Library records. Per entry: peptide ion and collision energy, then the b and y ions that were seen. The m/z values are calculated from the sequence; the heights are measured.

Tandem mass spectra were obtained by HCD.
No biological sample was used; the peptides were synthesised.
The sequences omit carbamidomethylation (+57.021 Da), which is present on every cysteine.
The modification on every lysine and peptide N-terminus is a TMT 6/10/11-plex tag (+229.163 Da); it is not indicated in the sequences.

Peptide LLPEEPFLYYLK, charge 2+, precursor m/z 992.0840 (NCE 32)
343.25: 64 = b1 / 376.28: 23 = y1 / 456.34: 100 = b2 / 489.36: 14 = y2 / 553.39: 1 = b3 /
586.85: 1 = y7(2+) / 652.42: 19 = y3 / 682.43: 10 = b4 / 764.42: 4 = y10(2+) / 811.48: 27 = b5 /
815.49: 16 = y4 / 820.96: 6 = y11(2+) / 908.53: 1 = b6 / 928.57: 7 = y5 / 1055.60: 5 = b7 /
1075.64: 2 = y6 / 1168.68: 7 = b8 / 1172.69: 31 = y7 / 1301.73: 6 = y8 / 1331.74: 6 = b9 /
1430.78: 2 = y9 / 1494.81: 4 = b10 / 1527.83: 58 = y10 / 1607.89: 4 = b11 / 1640.91: 10 = y11

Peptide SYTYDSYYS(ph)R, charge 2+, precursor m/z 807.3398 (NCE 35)
175.12: 17 = y1 / 317.20: 36 = b1 / 480.27: 25 = b2 / 581.31: 31 = b3 / 744.38: 15 = b4 /
859.40: 100 = b5 / 946.44: 38 = b6 / 1109.50: 15 = b7 / 1272.56: 4 = b8

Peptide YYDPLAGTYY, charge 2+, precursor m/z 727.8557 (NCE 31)
182.08: 7 = y1 / 345.14: 28 = y2 / 393.23: 6 = b1 / 556.30: 5 = b2 / 671.32: 100 = b3 /
768.38: 48 = b4 / 881.46: 61 = b5 / 952.50: 41 = b6 / 1009.52: 27 = b7 / 1110.57: 20 = b8

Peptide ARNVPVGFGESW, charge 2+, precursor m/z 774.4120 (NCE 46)
205.10: 100 = y1 / 292.13: 38 = y2 / 301.21: 23 = b1 / 433.77: 9 = b6(2+) / 457.31: 25 = b2 /
462.28: 32 = b7(2+) / 535.82: 6 = b8(2+) / 564.33: 9 = b9(2+) / 571.35: 38 = b3 / 670.42: 17 = b4 /
767.47: 9 = b5 / 866.54: 6 = b6 / 923.56: 29 = b7 / 1070.63: 5 = b8 / 1127.65: 6 = b9

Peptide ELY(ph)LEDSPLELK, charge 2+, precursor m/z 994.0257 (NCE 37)
359.21: 93 = b1 / 376.28: 100 = y1 / 472.30: 56 = b2 / 489.36: 76 = y2 / 618.40: 31 = y3 /
715.33: 44 = b3 / 731.49: 7 = y4 / 828.41: 16 = b4 / 828.54: 48 = y5 / 915.57: 63 = y6 /
957.45: 21 = b5 / 1030.60: 17 = y7 / 1072.48: 64 = b6 / 1159.51: 14 = b7 / 1272.72: 11 = y9 /
1369.65: 9 = b9 / 1498.69: 11 = b10 / 1611.78: 6 = b11

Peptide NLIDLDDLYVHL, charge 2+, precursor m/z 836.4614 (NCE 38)
269.16: 100 = y2 / 344.21: 18 = b1 / 368.23: 10 = y3 / 457.30: 23 = b2 / 531.29: 3 = y4 /
570.38: 28 = b3 / 644.38: 2 = y5 / 685.41: 46 = b4 / 798.49: 9 = b5 / 913.52: 16 = b6 /
1028.55: 70 = b7 / 1141.63: 36 = b8 / 1304.69: 18 = b9 / 1403.76: 6 = b10

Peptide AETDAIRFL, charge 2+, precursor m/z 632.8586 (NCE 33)
132.10: 2 = y1 / 279.17: 20 = y2 / 301.21: 15 = b1 / 430.25: 17 = b2 / 435.27: 5 = y3 /
493.78: 82 = b7(2+) / 531.30: 5 = b3 / 548.36: 3 = y4 / 567.31: 17 = b8(2+) / 619.39: 92 = y5 /
646.32: 100 = b4 / 717.36: 34 = b5 / 734.42: 3 = y6 / 830.45: 12 = b6 / 835.47: 9 = y7 /
964.51: 7 = y8

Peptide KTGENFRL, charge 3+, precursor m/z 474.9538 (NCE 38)
132.10: 6 = y1 / 294.22: 12 = b1(2+) / 344.74: 6 = b2(2+) / 373.25: 12 = b3(2+) / 437.77: 56 = b4(2+) /
494.80: 100 = b5(2+) / 549.31: 12 = y4 / 568.33: 38 = b6(2+) / 735.38: 6 = y6 / 836.43: 12 = y7

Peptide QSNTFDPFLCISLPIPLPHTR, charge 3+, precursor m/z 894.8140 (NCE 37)
120.08: 11 = Imm-F / 175.12: 5 = y1 / 255.64: 1 = y4(2+) / 276.17: 2 = y2 / 358.23: 7 = b1 /
360.71: 2 = y6(2+) / 413.23: 1 = y3 / 445.26: 5 = b2 / 559.30: 7 = b3 / 623.36: 1 = y5 /
660.35: 16 = b4 / 720.42: 33 = y6 / 807.42: 15 = b5 / 833.50: 3 = y7 / 922.45: 100 = b6 /
930.55: 75 = y8 / 1019.50: 4 = b7 / 1043.64: 9 = y9 / 1130.67: 22 = y10 / 1166.57: 24 = b8 /
1243.75: 6 = y11 / 1279.65: 11 = b9 / 1403.78: 6 = y12 / 1439.68: 2 = b10 / 1516.87: 2 = y13